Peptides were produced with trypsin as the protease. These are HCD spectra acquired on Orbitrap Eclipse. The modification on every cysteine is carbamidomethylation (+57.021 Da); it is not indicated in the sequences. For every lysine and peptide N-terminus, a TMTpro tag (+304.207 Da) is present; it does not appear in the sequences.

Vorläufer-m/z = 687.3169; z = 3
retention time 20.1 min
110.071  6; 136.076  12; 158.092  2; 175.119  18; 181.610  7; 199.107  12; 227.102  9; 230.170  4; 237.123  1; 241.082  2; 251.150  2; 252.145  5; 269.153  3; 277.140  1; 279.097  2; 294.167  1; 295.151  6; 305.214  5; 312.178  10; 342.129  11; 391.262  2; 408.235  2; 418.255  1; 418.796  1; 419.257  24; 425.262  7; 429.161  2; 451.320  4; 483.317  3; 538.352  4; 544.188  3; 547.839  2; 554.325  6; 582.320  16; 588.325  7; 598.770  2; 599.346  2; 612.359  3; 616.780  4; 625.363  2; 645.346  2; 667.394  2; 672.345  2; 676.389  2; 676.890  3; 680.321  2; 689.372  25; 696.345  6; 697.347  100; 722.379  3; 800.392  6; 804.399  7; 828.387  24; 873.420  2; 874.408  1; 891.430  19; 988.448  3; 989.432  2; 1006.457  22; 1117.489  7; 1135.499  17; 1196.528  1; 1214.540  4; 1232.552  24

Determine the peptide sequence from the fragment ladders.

Given a precursor m/z of 687.3169 and a charge of 3+, the neutral mass equals 2058.929 Da.

Reading from the C-terminal end, the y series starts at water plus a proton (19.018):
y1 175.119: +156.101 = R
y2 312.178: +137.059 = H
y3 425.262: +113.084 = L/I
y4 588.325: +163.063 = Y
y5 689.372: +101.047 = T
y6 804.399: +115.027 = D
y7 891.430: +87.031 = S
y8 1006.457: +115.027 = D
y9 1135.499: +129.042 = E
y10 1232.552: +97.053 = P
The whole peptide (MH+) lies 827.38 above the last y ion, matching a gap, not read here

b series, N-terminal end first, starting from the mass of a proton (1.007):
b1 419.257: +418.250 = N with the terminal +304.21
b2 582.320: +163.063 = Y
b3 697.347: +115.027 = D
b4 828.387: +131.040 = M

The peptide assignment is NYDMPEDSDTYLHR, for which the calculated mass is 2058.928 Da. The ladders do not distinguish L from I.

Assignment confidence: confident, 99%
Annotated peaks: 110.071 (Imm-H), 136.076 (Imm-Y), 158.092 (y1-NH3), 175.119 (y1), 199.107 (int. PE-CO), 227.102 (int. PE), 251.150 (int. LH), 279.097 (int. YD), 294.167 (y2-H2O), 295.151 (y2-NH3), 305.214 (intact tag), 312.178 (y2), 342.129 (int. PED), 391.262 (a1), 408.235 (y3-NH3), 419.257 (b1), 425.262 (y3), 429.161 (int. PEDS), 544.188 (int. PEDSD), 554.325 (a2), 582.320 (b2), 588.325 (y4), 616.780 (y10++), 672.345 (y5-NH3), 680.321 (b3-NH3), 689.372 (y5), 697.347 (b3), 800.392 (a4), 804.399 (y6), 828.387 (b4), 873.420 (y7-H2O), 874.408 (y7-NH3), 891.430 (y7), 988.448 (y8-H2O), 989.432 (y8-NH3), 1006.457 (y8), 1117.489 (y9-H2O), 1135.499 (y9), 1214.540 (y10-H2O), 1232.552 (y10)